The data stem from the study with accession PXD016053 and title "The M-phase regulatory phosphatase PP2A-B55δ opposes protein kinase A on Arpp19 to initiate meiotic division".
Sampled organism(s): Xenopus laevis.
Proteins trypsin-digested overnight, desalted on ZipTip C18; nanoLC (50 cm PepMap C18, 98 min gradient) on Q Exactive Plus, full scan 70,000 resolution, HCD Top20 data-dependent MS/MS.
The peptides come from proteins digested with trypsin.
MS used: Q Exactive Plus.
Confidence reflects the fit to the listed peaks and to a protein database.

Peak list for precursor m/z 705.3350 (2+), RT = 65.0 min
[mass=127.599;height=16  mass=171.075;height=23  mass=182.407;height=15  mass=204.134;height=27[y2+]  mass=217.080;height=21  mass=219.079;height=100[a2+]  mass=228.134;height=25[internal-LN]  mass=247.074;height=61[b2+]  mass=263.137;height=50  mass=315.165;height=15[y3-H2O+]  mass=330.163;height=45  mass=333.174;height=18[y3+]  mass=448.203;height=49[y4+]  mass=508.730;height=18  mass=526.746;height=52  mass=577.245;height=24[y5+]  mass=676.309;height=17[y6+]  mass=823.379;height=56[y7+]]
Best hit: DMLNLFVEN[Deamidated]EGK
Conf.: almost certain
Calculated monoisotopic mass: 1408.6544 Da; Precursor mass error: +0.7 ppm; Bond coverage: 7 of 11; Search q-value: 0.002; Residues whose order the peaks leave open: D1-M2, L3-L5, G11-K12